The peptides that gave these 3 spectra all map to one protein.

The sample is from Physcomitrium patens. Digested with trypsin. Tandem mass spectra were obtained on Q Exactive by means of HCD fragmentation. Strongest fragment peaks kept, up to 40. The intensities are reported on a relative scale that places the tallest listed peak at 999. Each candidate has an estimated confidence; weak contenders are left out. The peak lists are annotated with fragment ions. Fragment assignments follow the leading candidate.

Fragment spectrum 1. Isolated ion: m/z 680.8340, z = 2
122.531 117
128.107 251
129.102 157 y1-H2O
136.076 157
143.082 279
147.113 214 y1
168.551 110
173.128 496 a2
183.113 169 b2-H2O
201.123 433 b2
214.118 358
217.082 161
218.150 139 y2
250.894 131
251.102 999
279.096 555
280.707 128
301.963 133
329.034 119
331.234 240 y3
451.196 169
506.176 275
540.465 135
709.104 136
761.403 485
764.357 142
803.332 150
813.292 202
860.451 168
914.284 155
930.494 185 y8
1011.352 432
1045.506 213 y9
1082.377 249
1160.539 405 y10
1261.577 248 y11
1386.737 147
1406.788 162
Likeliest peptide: VTDDDNEQILAK (confident)

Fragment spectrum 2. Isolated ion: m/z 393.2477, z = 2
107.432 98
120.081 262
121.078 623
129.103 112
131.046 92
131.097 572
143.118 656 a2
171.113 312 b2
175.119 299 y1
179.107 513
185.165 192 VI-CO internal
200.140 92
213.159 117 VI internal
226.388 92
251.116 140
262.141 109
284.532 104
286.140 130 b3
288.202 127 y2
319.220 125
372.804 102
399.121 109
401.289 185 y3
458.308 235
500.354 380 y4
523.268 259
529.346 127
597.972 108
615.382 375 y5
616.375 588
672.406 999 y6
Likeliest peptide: LGDVILR (confident)

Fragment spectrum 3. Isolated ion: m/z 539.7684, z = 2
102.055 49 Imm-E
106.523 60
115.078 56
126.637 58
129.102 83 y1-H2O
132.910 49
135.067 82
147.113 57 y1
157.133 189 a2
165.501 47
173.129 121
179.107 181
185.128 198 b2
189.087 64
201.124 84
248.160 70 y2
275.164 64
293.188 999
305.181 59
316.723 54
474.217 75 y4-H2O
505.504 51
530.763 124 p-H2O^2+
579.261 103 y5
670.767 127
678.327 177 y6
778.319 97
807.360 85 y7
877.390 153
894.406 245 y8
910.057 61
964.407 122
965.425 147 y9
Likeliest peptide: LASEVSDETK (confident)

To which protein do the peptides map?
ABC transporter domain-containing protein (LOC112293872, A0A2K1J8K2).